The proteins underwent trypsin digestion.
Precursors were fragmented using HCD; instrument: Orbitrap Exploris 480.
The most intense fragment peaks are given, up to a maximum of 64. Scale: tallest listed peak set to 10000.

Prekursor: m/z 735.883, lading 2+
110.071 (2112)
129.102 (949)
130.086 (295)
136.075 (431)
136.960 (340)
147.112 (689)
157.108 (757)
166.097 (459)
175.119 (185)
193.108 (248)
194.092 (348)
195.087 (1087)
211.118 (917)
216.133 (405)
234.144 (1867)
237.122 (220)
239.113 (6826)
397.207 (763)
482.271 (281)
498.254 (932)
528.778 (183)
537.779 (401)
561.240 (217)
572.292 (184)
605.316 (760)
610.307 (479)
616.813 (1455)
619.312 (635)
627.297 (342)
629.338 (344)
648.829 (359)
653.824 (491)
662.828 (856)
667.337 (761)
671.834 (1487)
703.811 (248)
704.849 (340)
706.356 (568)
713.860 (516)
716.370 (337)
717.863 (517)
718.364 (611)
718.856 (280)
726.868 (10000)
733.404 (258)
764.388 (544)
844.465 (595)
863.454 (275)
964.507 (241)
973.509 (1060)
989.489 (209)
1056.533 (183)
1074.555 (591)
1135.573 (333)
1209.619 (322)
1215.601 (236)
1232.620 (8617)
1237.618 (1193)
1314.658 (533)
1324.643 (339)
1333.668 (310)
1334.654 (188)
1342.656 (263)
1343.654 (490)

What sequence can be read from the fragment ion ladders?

Precursor m/z = 735.883, charge = 2+, neutral mass = 1469.751 Da.

y series, C-terminal residue first, counted from water plus a proton (19.018):
y1 147.112: +128.094 = K
y2 234.144: +87.032 = S
y3 397.207: +163.063 = Y
y4 498.254: +101.047 = T
y5 627.297: +129.043 = E
y 989.489: +362.192 = an open gap
y 1314.658: +325.169 = an open gap
From: last y ion; to: whole peptide (MH+); difference: 156.10 = R

b ladder from the N-terminus, baseline proton = 1.007:
b 482.271: +481.264 = an open gap
b 629.338: +147.067 = F
b 716.370: +87.032 = S
b 844.465: +128.095 = K
b 973.509: +129.044 = E
b 1074.555: +101.046 = T
b 1237.618: +163.063 = Y
b 1324.643: +87.025 = S
From the last b ion up to MH+ less water: 128.11 = K

Sequence with mass gaps: R{325.169}FSKETYSK.

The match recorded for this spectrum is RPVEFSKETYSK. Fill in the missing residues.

Gap 325.169 -> PVE (325.164)
The peptide's calculated mass is 1469.751 Da.

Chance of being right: 99%
Marked peaks: {"234.144": "y2", "1237.618": "b10", "973.509": "b8", "129.102": "y1-H2O", "498.254": "y4", "662.828": "b11^2", "397.207": "y3", "147.112": "y1", "619.312": "b10^2", "844.465": "b7", "1074.555": "b9", "1314.658": "y11", "653.824": "b11-H2O^2", "610.307": "b10-H2O^2", "136.075": "immonium Y", "216.133": "y2-H2O", "537.779": "b9^2", "648.829": "y11-H2O^2", "629.338": "b5", "627.297": "y5", "1324.643": "b11", "716.370": "b6", "1209.619": "a10", "130.086": "y1-NH3", "482.271": "b4", "989.489": "y8", "528.778": "b9-H2O^2"}
Looks chimeric with: HTPGNTVSNLSSTR, 2+, precursor 735.87. Ions: y1 175.119, b2 239.113, y7 764.388, y8 863.454, y9 964.507, y11 1135.573, y12 1232.620, y13 1333.668